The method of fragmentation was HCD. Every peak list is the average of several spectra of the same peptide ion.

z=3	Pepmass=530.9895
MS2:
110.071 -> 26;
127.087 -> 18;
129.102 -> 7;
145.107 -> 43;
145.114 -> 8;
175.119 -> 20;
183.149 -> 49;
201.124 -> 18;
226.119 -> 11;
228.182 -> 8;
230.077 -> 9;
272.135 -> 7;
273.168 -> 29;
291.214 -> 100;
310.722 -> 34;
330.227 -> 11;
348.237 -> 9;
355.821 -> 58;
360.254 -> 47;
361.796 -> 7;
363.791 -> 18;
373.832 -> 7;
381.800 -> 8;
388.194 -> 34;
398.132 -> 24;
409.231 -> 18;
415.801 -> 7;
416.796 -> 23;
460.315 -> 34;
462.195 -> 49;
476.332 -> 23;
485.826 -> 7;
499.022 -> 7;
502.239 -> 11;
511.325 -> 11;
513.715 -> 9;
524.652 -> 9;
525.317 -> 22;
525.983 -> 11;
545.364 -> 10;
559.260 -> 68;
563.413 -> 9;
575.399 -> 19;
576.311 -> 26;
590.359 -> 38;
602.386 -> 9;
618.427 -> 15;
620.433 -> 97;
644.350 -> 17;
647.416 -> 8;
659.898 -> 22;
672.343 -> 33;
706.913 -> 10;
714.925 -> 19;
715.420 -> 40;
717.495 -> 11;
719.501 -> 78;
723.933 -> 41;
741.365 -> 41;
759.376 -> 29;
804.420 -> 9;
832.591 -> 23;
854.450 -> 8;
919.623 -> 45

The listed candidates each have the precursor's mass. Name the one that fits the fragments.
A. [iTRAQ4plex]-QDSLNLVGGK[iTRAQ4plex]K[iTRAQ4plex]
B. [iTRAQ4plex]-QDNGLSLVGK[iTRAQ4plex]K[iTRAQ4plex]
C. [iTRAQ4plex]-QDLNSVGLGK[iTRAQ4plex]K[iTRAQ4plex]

The peptide is [iTRAQ4plex]-QDNGLSLVGK[iTRAQ4plex]K[iTRAQ4plex] (B). Matched b and y ions stand at 8 for A, 19 for B and 8 for C.

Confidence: 99%
Peak identities: 291.214 (y1), 563.413 (y2), 620.433 (y3), 310.722 (y3++), 719.501 (y4), 360.254 (y4++), 832.591 (y5), 416.796 (y5++), 919.623 (y6), 460.315 (y6++), 545.364 (y8++), 602.386 (y9++), 659.898 (y10++), 273.168 (b1), 388.194 (b2), 502.239 (b3), 559.260 (b4), 672.343 (b5), 759.376 (b6), 741.365 (b6-H2O), 854.450 (b7-H2O), 644.350 (a5), 525.317 (p-NH3+++), 201.124 (LS internal), 230.077 (DN internal), 330.227 (GK[iTRAQ4plex] internal), 145.107 (cleaved tag)